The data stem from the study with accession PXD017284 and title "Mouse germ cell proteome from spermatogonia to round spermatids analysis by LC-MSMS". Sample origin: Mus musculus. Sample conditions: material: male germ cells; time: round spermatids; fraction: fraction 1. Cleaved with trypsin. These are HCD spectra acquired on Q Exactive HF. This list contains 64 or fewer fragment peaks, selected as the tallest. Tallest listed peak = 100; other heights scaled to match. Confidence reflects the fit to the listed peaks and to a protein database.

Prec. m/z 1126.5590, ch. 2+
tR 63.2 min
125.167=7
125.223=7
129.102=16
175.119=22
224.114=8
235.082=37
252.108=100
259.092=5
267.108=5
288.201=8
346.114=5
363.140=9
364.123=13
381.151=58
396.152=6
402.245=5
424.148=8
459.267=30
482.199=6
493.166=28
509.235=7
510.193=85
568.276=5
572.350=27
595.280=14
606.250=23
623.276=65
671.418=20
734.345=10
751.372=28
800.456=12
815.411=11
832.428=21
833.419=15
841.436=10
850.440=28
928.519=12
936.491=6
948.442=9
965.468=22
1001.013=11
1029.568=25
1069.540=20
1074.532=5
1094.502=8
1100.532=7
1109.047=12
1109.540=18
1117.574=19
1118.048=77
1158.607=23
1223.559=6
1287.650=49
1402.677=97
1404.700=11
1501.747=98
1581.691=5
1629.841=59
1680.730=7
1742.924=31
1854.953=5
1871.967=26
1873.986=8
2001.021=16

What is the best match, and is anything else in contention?
NHEELKVDEETQEVLGNLR (confidence 0.99)

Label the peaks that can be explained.
y(1) at 175.119 | a(2) at 224.114 | b(2)-NH3 at 235.082 | b(2) at 252.108 | internal EE at 259.092 | internal HE at 267.108 | y(2) at 288.201 | b(3)-H2O at 363.140 | b(3)-NH3 at 364.123 | b(3) at 381.151 | internal HEE at 396.152 | y(3) at 402.245 | y(4) at 459.267 | a(4) at 482.199 | b(4)-NH3 at 493.166 | internal HEEL at 509.235 | b(4) at 510.193 | y(5) at 572.350 | a(5) at 595.280 | b(5)-NH3 at 606.250 | b(5) at 623.276 | y(6) at 671.418 | b(6)-NH3 at 734.345 | b(6) at 751.372 | y(7) at 800.456 | b(7)-H2O at 832.428 | b(7)-NH3 at 833.419 | b(7) at 850.440 | y(8) at 928.519 | y(16)++ at 936.491 | b(8)-NH3 at 948.442 | b(8) at 965.468 | y(17)++ at 1001.013 | y(9) at 1029.568 | y(18)++ at 1069.540 | b(9) at 1094.502 | parent-NH3++ at 1118.048 | y(10) at 1158.607 | b(10) at 1223.559 | y(11) at 1287.650 | y(12) at 1402.677 | y(13) at 1501.747 | b(13) at 1581.691 | y(14) at 1629.841 | y(15) at 1742.924 | y(16)-NH3 at 1854.953 | y(16) at 1871.967 | y(17) at 2001.021

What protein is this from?
45 kDa calcium-binding protein (Sdf4, Q61112), residues 182 to 200.

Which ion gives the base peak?
Peak at m/z 252.108, assigned b(2): the first 2 residues (NH), charge 1+.

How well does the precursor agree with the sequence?
The calculated m/z equals 1126.5613; accordingly, the error equals -2.0 ppm.